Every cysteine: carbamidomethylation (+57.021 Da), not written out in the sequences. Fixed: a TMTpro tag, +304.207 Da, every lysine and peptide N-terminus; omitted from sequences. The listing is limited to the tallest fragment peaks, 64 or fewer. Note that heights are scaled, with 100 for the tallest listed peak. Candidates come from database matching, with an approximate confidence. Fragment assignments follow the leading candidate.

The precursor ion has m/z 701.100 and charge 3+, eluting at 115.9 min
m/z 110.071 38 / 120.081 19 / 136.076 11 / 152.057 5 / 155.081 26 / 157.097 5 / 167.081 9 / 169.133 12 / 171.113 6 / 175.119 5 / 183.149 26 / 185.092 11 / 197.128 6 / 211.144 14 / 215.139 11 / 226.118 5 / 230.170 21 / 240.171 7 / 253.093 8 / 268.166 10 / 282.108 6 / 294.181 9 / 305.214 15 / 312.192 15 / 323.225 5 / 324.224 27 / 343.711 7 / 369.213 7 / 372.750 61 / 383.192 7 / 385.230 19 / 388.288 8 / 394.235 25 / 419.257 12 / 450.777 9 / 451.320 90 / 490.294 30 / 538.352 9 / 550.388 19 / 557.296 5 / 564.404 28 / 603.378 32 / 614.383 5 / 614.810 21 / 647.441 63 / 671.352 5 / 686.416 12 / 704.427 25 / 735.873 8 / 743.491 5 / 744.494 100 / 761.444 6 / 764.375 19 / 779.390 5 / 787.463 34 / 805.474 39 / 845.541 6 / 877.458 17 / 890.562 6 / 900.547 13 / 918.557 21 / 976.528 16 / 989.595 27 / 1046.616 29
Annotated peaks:
- 451.320: y_1 +K
- 550.388: y_2 +V
- 647.441: y_3 +P
- 324.224: y_3^2
- 744.494: y_4 +P
- 372.750: y_4^2
- 845.541: y_5 +T
- 419.257: b_1 +N
- 490.294: b_2 +A
- 603.378: b_3 +L
- 704.427: b_4 +T
- 805.474: b_5 +T
- 918.557: b_6 +L
- 989.595: b_7 +A
- 1046.616: b_8 +G
- 686.416: b_4-H2O
- 787.463: b_5-H2O
- 900.547: b_6-H2O
- 890.562: a_6
- 155.081: GP internal
- 169.133: PV-CO internal
- 183.149: PL-CO internal
- 197.128: PV internal
- 211.144: PL internal
- 215.139: LT internal
- 226.118: AGP internal
- 268.166: GPL internal
- 294.181: PPV internal
- 312.192: PLT internal
- 369.213: GPLT internal
- 305.214: whole tag
Call: NALTTLAGPLTPPVK (prob. 99%)
Mods: only the fixed ones
Elemental formula: C84[13C]14H167N19[15N]4O26
Measured neutral mass: 2100.278 Da
Order not shown by the fragments: P9-L10

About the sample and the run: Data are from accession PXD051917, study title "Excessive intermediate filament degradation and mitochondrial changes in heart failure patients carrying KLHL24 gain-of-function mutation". The sample was sourced from Homo sapiens. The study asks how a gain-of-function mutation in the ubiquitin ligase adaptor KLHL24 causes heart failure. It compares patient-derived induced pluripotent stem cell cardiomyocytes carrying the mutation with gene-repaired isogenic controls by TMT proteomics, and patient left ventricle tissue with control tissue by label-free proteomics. The digesting enzyme was trypsin. Recorded with HCD fragmentation (instrument: Orbitrap Exploris 480).